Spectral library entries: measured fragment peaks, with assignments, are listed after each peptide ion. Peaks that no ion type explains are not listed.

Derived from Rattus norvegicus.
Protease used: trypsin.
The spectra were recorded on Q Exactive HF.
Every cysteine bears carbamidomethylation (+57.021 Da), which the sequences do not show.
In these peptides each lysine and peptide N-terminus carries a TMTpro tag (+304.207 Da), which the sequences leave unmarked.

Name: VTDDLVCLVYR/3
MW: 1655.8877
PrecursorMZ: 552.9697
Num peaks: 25
136.076 9 Y immonium
158.092 2 y1-NH3
175.119 13 y1
246.127 12 internal CL-CO
260.107 3 internal VC
274.122 8 internal CL
305.214 5 tag ion
321.156 7 y2-NH3
332.109 3 internal TDD
338.182 10 y2
373.190 8 internal LVC
376.288 4 a1
404.283 16 b1
437.251 17 y3
487.321 3 b2-H2O
505.331 5 b2
550.335 22 y4
620.358 10 b3
693.339 3 y5-NH3
710.365 82 y5
735.384 100 b4
809.433 26 y6
820.473 6 a5
848.468 38 b5
947.537 8 b6
Chance of being right: 99%

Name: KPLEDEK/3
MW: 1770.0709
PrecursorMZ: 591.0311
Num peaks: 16
305.214 17 tag ion
451.320 15 y1
580.362 16 y2
695.390 13 y3
709.521 16 a1
737.516 45 b1
824.432 13 y4
919.658 4 a3
937.515 5 y5
947.653 6 b3
1016.561 4 y6-H2O
1034.569 88 y6
1076.697 8 b4
1191.724 20 b5
1320.766 6 b6
1771.078 100 p
Chance of being right: 99%

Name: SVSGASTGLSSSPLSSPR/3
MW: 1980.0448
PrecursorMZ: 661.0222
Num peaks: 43
141.066 3 internal AS-H2O
159.076 4 internal AS
175.119 4 y1
201.123 3 internal LS
255.145 10 y2-NH3
258.145 3 internal GLS
272.172 9 y2
298.174 3 internal SPL
305.214 3 tag ion
342.177 3 y3-NH3
392.246 10 b1
446.236 13 y4
463.320 3 a2
473.305 3 b2-H2O
491.315 17 b2
559.320 6 y5
560.336 10 b3-H2O
578.347 18 b3
617.357 20 b4-H2O
635.368 62 b4
639.345 4 y6-NH3
656.373 81 y6
678.411 13 a5
688.395 5 b5-H2O
706.405 79 b5
725.394 4 y7-H2O
743.405 39 y7
765.442 5 a6
775.427 27 b6-H2O
793.438 28 b6
812.424 5 y8-H2O
830.436 60 y8
876.474 12 b7-H2O
894.485 9 b7
899.457 8 y9-H2O
917.468 100 y9
933.496 34 b8-H2O
951.506 48 b8
1030.553 16 y10
1064.591 5 b9
1069.562 4 y11-H2O
1087.574 27 y11
1188.622 5 y12
Chance of being right: 99%